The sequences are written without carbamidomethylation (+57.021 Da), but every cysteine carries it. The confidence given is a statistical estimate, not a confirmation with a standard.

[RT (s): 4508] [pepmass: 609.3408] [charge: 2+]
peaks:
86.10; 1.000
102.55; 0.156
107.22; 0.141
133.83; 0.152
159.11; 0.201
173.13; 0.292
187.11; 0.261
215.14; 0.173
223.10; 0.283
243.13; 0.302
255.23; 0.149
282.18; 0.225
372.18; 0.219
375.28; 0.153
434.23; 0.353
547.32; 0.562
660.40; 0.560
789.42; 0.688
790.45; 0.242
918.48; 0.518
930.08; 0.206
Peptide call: VSIEEILATSR
P(correct): 0.99
Modified residues: none
Theoretical neutral mass: 1216.6663 Da
Bond coverage: 5 of 10
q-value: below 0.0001
Taxon: Streptococcus pneumoniae
Measured neutral mass: 1216.667 Da
Order not shown by the fragments: V1-S2, A8-R11
Interpreted peaks: 86.10 imm(L/I), 547.32 y5, 660.40 y6, 918.48 y8, 434.23 y4, 187.11 b2, 282.18 b3-18, 159.11 a2

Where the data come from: The study's record names Streptococcus pneumoniae TIGR4 and Streptococcus pneumoniae D39. Filtered lysates separated on Superdex 75 SEC; fractions 4-5 concentrated (10 kDa cutoff), run on 12% SDS-PAGE, Coomassie-stained bands excised and trypsin-digested; LC-MS/MS on Q Exactive HF. Digested with trypsin. Analysis was carried out on Q Exactive HF.